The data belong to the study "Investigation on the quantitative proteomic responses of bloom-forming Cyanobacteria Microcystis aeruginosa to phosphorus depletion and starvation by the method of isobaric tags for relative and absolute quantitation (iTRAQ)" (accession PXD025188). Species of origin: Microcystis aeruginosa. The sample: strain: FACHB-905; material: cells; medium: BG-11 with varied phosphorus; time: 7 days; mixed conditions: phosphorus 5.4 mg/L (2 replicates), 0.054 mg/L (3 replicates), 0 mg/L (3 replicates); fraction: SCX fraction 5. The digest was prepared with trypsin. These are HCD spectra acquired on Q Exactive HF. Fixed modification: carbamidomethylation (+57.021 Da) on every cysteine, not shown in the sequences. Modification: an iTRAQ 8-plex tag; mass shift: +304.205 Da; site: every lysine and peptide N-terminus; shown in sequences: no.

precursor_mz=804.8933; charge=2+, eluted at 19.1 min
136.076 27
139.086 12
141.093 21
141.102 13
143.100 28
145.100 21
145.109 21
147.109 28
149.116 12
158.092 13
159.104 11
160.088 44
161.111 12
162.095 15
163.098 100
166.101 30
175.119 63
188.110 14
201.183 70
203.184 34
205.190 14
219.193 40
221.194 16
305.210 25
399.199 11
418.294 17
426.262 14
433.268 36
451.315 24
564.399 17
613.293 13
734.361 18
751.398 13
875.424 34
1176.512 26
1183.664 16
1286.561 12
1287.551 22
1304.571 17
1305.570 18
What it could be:
* QGEDYVSSTYR (high)
Monoisotopic mass: 1607.7734 Da | Intensity explained: 26% | Backbone bonds with an ion: 4 of 10 | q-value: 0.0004 | From protein: Pyruvate dehydrogenase E1 component subunit alpha (pdhA, B0JTH0) | Protein positions: 71-81
Labelled peaks: imm. Y (136.08) | y(1)-NH3 (158.09) | y(1) (175.12) | whole tag (305.21) | b(1) (433.27) | y(5) (613.29) | b(4) (734.36) | y(7) (875.42) | y(10) (1176.51)